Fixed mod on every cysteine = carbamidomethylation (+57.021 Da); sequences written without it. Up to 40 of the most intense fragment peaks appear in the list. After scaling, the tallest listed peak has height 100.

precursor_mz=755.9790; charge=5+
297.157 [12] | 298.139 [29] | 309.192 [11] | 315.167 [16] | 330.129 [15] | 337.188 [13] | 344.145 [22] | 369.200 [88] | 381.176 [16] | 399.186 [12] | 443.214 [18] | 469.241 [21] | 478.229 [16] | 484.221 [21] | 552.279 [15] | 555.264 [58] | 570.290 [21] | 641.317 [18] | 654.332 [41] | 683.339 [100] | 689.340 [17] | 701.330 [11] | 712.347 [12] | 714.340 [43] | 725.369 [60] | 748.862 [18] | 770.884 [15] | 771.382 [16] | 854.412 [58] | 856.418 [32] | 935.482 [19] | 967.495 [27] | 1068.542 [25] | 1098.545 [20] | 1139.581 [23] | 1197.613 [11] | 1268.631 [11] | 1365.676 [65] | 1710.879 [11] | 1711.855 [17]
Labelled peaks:
b3-H2O: 297.16
b3-NH3: 298.14
b3: 315.17
internal-VDD: 330.13
internal-DDL: 344.15
y3: 369.20
internal-PEAT: 399.19
internal-VDDL: 443.21
internal-PGTVN: 469.24
b4: 478.23
y4: 484.22
y5: 555.26
y11++: 570.29
internal-PEATLE: 641.32
y6: 654.33
y13++: 683.34
y20+++: 689.34
b12++: 714.34
y7: 725.37
y14++: 748.86
b13++: 770.88
b13++ iso1: 771.38
y8: 854.41
b8: 935.48
y9: 967.50
y10: 1068.54
b9: 1098.55
y11: 1139.58
b10: 1197.61
y12: 1268.63
y13: 1365.68
First choice: DKAYKDTLYVDDLVAPGTVNTMPEATLEAVADHGR [confident, 99%]
Molecular formula: C164H259N43O57S
Cleavages seen: 20 of 34
Order not fixed by the main ion series: D1-A3, K5-L8, V14-A15, P16-T21, H33-R35

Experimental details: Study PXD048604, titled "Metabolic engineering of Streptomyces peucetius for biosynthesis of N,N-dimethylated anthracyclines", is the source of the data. Sampled organism(s): Streptomyces peucetius subsp. caesius. Proteins were proteolysed with trypsin. Instrument: Q Exactive HF (fragmentation by HCD).